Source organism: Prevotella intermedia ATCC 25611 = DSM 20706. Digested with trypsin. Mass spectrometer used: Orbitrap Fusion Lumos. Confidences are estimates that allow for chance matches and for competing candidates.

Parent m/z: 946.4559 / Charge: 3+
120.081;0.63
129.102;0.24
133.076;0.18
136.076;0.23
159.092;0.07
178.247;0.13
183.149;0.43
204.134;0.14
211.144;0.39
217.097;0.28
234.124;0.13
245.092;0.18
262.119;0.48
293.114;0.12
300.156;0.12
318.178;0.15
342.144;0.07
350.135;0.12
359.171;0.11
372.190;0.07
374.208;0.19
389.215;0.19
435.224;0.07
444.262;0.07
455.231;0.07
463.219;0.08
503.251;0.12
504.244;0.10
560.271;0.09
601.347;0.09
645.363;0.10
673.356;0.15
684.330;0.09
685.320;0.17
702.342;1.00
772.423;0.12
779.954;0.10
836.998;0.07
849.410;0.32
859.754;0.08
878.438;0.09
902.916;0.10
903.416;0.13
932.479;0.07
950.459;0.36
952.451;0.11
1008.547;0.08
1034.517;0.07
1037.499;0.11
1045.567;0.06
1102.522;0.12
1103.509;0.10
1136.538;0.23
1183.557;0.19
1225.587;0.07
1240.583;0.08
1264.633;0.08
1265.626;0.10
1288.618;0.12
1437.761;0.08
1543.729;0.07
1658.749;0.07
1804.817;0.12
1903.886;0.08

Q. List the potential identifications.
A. FNPLYEGLVFDYDKWTFPTDANGK
Confidence: 99%

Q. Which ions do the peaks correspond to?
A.
m/z 120.081: immonium F
m/z 129.102: y1-H2O
m/z 136.076: immonium Y
m/z 159.092: immonium W
m/z 183.149: internal PL-CO
m/z 204.134: y2
m/z 211.144: internal PL
m/z 234.124: a2
m/z 245.092: b2-NH3
m/z 262.119: b2
m/z 293.114: internal YE
m/z 300.156: internal EGL
m/z 318.178: y3
m/z 342.144: b3-NH3
m/z 350.135: internal YEG
m/z 359.171: b3
m/z 372.190: y4-NH3
m/z 374.208: internal PLY
m/z 389.215: y4
m/z 455.231: b4-NH3
m/z 463.219: internal LYEG
m/z 503.251: internal PLYE
m/z 504.244: y5
m/z 560.271: internal PLYEG
m/z 673.356: internal PLYEGL
m/z 684.330: y7-H2O
m/z 685.320: y7-NH3
m/z 702.342: y7
m/z 849.410: y8
m/z 902.916: y15²⁺
m/z 903.416: y15²⁺+i
m/z 950.459: y9
m/z 952.451: y16²⁺
m/z 1037.499: y18²⁺
m/z 1136.538: y10
m/z 1183.557: y20²⁺
m/z 1264.633: y11
m/z 1265.626: y11+i
m/z 1288.618: y22²⁺
m/z 1804.817: y15
m/z 1903.886: y16

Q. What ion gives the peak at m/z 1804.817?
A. Assignment for m/z 1804.817: y15, i.e. the last 15 residues (FDYDKWTFPTDANGK), charge 1+.

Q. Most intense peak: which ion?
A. m/z 702.342 is identified as y7, representing the last 7 residues (PTDANGK), charge 1+.